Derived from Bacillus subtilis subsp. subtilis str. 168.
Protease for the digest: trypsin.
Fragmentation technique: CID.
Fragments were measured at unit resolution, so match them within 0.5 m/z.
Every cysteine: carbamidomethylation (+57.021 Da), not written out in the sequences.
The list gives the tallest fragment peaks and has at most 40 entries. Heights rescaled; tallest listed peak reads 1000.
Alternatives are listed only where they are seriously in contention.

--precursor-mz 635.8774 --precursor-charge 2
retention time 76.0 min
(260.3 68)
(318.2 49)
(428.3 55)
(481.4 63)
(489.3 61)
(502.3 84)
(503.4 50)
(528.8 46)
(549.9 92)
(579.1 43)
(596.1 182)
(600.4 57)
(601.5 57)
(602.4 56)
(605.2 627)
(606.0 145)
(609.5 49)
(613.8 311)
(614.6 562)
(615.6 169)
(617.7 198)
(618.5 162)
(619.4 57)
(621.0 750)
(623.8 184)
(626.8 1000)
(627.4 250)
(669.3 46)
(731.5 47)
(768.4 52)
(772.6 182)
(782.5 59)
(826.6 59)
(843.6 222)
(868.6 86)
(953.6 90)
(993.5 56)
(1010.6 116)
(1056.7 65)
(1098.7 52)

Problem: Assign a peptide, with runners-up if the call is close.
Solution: LTGGVAGLLK(carb)GNK
Match confidence: 90%
Lower-ranked matches: none

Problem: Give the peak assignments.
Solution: {"318.2": "y3", "428.3": "b5", "481.4": "b6-18", "489.3": "y4", "528.8": "y11^2", "602.4": "y5", "626.8": "parent-18^2", "669.3": "b8", "772.6": "y7", "782.5": "b9", "826.6": "y8-17", "843.6": "y8", "953.6": "b10", "993.5": "b11-17", "1010.6": "b11", "1056.7": "y11"}